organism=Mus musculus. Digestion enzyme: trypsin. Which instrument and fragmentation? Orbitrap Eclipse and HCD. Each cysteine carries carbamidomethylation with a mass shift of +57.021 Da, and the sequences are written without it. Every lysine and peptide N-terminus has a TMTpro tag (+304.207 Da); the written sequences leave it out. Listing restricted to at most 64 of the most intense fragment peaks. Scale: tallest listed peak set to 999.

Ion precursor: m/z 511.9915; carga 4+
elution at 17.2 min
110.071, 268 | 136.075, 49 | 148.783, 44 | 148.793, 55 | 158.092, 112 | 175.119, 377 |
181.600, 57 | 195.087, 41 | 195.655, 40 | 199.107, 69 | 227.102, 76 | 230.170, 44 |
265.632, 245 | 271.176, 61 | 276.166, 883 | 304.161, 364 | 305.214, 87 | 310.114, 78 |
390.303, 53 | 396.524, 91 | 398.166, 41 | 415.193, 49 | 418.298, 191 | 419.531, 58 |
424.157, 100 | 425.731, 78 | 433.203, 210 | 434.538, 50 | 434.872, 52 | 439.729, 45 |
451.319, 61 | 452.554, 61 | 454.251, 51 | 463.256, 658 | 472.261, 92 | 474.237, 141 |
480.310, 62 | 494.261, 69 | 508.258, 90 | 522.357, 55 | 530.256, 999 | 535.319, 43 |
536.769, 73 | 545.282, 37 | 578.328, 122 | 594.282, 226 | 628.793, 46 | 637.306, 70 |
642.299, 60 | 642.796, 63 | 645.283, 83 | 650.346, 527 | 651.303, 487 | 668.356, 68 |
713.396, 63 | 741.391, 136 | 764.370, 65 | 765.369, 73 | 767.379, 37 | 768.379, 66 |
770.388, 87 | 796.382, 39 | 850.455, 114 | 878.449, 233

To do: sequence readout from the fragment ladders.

The precursor is at m/z 511.9915, its charge is 4+, and its neutral mass is 2043.937 Da.

y-ion series, C-terminus onward, starting at 19.018 (water plus a proton):
y1 175.119: +156.101 = R
y2 304.161: +129.042 = E
y3 433.203: +129.042 = E
y4 530.256: +97.053 = P
y5 645.283: +115.027 = D
Subtracting the last y ion from MH+: 1399.66 = an unassigned stretch

The b-ion series, read from the N-terminus, with a start of 1.007 (one proton):
b1 418.298: +417.291 = L/I with the terminal +304.21
b2 578.328: +160.030 = C(+57.02)
b3 741.391: +163.063 = Y
b4 878.449: +137.058 = H

The complement of y 645.283 lies 522.22 from b 878.449: an unassigned stretch

Together the steps give LCYH{522.22}DPEER, with each open stretch written as its mass. Any L could be I.

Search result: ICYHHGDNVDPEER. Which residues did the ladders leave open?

Gap 522.22 -> HGDNV (522.219)
Total: 2043.939 Da calculated, 2043.937 Da from the precursor.

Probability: 99%
Fragment annotation: 175.119 -> y(1), 304.161 -> y(2), 433.203 -> y(3), 530.256 -> y(4), 265.632 -> y(4)(2+), 645.283 -> y(5), 418.298 -> b(1), 578.328 -> b(2), 741.391 -> b(3), 878.449 -> b(4), 439.729 -> b(4)(2+), 508.258 -> b(5)(2+), 536.769 -> b(6)(2+), 594.282 -> b(7)(2+), 396.524 -> b(7)(3+), 651.303 -> b(8)(2+), 434.538 -> b(8)(3+), 158.092 -> y(1)-NH3, 415.193 -> y(3)-H2O, 642.299 -> b(8)-H2O(2+), 642.796 -> b(8)-NH3(2+), 390.303 -> a(1), 713.396 -> a(3), 850.455 -> a(4), 195.087 -> int(HG), 199.107 -> int(PE-CO), 227.102 -> int(PE), 310.114 -> int(HGD), 424.157 -> int(HGDN), 110.071 -> immonium H, 136.075 -> immonium Y, 305.214 -> cleaved tag, 434.872 -> b(8)(3+)+i